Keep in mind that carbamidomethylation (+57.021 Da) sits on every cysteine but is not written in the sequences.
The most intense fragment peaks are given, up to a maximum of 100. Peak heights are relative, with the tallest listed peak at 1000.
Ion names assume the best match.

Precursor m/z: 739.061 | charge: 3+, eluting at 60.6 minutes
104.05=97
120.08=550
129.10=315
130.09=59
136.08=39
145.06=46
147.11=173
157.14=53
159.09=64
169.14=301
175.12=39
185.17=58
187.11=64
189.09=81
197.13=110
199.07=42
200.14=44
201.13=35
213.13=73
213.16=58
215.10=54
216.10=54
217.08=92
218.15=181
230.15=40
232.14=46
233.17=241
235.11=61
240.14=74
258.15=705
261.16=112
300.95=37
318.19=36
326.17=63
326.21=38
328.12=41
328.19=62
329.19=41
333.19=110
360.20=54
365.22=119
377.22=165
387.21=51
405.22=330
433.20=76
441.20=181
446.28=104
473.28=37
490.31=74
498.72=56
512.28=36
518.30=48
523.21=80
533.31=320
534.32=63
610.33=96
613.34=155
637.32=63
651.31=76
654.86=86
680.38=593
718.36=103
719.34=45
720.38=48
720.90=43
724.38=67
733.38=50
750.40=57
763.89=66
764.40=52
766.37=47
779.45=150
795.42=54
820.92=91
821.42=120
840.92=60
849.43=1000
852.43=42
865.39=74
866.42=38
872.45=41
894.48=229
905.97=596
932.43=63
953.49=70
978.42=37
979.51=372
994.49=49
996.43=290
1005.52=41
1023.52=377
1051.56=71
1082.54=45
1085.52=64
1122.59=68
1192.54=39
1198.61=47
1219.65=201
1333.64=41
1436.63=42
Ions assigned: y1 +K 147.11 | y2 +A 218.15 | y3 +F 365.22 | y5 +TF 613.34 | y11^2+ 654.86 | y12^2+ +M 720.38 | y13^2+ +S 763.89 | y14^2+ +N 820.92 | y15^2+ +G 849.43 | y16^2+ +I 905.97 | y17^2+ +F 979.51 | b2 +SG 145.06 | b3 +L 258.15 | b4 +F 405.22 | b5 +I 518.30 | y1-18 129.10 | y1-17 130.09 | y2-18 200.14 | y2-17 201.13 | y15-17^2+ 840.92 | b3-18 240.14 | b4-18 387.21 | a3 230.15 | a4 377.22 | a5 490.31 | parent-17^3+ 733.38 | internal DV-28 187.11 | internal DT-28 189.09 | internal DT-18 199.07 | internal DV 215.10 | internal DT 217.08 | internal LF-28 233.17 | internal LF 261.16 | internal GLF 318.19 | immonium M 104.05 | immonium F 120.08 | y14^2+ iso1 821.42
Interpretation: SGLFIGNSMPIRDVDTFFAK, fairly high, 90%
PTMs: none
Bond coverage: 12 of 19
Protein: 2-succinyl-5-enolpyruvyl-6-hydroxy-3-cyclohexene-1-carboxylate synthase (menD, A0AAW9JUB2)
Location: 399-418
Protein's organism: Carnobacterium maltaromaticum

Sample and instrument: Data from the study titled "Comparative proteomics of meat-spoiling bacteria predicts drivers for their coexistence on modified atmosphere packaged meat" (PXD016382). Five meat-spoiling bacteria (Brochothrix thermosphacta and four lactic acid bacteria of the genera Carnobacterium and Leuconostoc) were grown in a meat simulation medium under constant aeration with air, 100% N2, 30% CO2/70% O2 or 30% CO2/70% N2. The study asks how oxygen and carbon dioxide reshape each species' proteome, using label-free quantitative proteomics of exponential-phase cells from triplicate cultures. The sample: material: bacterial cells; medium: meat simulation medium; time: exponential growth phase. Protease used: trypsin. Setup: Q Exactive HF-X, HCD.